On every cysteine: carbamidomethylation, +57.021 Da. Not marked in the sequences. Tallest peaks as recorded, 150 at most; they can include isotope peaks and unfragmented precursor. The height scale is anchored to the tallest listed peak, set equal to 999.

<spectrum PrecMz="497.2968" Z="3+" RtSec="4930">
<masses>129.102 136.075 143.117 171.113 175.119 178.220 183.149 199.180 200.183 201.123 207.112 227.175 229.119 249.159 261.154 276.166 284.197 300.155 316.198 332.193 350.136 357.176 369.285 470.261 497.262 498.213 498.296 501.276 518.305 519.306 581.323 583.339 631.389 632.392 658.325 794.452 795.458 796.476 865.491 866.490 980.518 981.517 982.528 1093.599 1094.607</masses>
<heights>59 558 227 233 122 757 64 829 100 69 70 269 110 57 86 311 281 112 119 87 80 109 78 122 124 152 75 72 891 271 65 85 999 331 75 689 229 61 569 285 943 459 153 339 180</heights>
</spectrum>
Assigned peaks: 136.075 = imm Y; 143.117 = int(LG-28); 171.113 = int(LG); 175.119 = y(1); 199.180 = a(2); 200.183 = a(2) isotope; 201.123 = int(LD-28); 227.175 = b(2); 229.119 = int(LD); 276.166 = y(2); 284.197 = b(3); 300.155 = int(LDA); 316.198 = y(4)^2+; 350.136 = int(DAY); 501.276 = y(3)-17; 518.305 = y(3); 519.306 = y(3) isotope; 631.389 = y(4); 632.392 = y(4) isotope; 794.452 = y(5); 795.458 = y(5) isotope; 865.491 = y(6); 866.490 = y(6) isotope; 980.518 = y(7); 981.517 = y(7) isotope; 982.528 = y(7) 2nd isotope; 1093.599 = y(8); 1094.607 = y(8) isotope
First choice: ILGLLDAYLK(gg)TR
ID confidence: 99%
Other possibilities: none
Mods: a diglycine remnant of ubiquitin on K10; Calculated mass: 1488.8664 Da; Precursor error: +1.4 ppm; Share of listed intensity explained: 82%; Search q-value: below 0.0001; From protein: Elongation factor 1-gamma (EEF1G, P26641); Protein positions: 138-149; Protein's organism: Homo sapiens; Observed mass: 1488.869 Da

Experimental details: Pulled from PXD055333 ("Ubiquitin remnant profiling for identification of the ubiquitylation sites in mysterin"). Sample source (organism): Homo sapiens. Recorded for this sample: strain: HEK293T; material: cells; genotype: mysterin RING finger and ATPase mutant (H4014N/K2426A/K2775A) overexpression; extract: K-ε-GG ubiquitin remnant peptide enrichment. enzyme=trypsin. Spectra were acquired by HCD fragmentation; the instrument was Orbitrap Fusion Lumos.